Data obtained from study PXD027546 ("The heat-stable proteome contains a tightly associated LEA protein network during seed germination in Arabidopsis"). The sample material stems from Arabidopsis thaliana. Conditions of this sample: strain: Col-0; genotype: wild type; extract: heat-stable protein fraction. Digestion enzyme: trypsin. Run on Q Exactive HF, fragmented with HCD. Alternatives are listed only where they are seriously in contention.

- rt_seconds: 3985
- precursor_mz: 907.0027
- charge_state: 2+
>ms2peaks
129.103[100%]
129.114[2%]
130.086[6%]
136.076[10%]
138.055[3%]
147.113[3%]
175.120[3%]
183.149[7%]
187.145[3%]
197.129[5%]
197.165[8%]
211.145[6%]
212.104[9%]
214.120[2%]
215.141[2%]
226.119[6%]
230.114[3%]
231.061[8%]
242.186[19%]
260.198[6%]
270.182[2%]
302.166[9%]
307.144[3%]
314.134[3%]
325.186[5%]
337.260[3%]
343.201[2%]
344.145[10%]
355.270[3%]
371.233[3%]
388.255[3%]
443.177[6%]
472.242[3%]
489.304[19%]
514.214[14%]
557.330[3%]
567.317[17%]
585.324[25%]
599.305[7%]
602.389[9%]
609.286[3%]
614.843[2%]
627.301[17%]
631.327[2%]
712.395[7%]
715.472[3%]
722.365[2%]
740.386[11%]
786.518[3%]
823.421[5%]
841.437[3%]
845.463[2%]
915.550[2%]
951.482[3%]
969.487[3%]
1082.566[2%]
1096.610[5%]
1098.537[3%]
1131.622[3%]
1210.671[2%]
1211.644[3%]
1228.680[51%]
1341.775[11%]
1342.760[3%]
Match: DDLKLPTDEALLTQLK - confident
Chemical formula: C80H137N19O28 | Matched intensity: 70% | Backbone bonds with an ion: 12 of 15 | From protein: Eukaryotic translation initiation factor 5A-3 (ELF5A-3, Q9C505) | Species: Arabidopsis thaliana | Observed mass: 1811.991 Da | Order not fixed by the main ion series: T7-D8, E9-A10
Identified fragments: y1-H2O 129.103 | y1-NH3 130.086 | y1 147.113 | b2 231.061 | y2-H2O 242.186 | y2 260.198 | int. PTD 314.134 | b3 344.145 | int. LKL 355.270 | y3-NH3 371.233 | y3 388.255 | int. PTDE 443.177 | b4 472.242 | y4 489.304 | int. PTDEA 514.214 | a5 557.330 | b5-H2O 567.317 | b5 585.324 | y5 602.389 | y11^2 614.843 | int. PTDEAL 627.301 | y6 715.472 | y8 915.550 | b10 1098.537 | y10 1131.622 | y11-H2O 1210.671 | y11-NH3 1211.644 | y11 1228.680 | y12 1341.775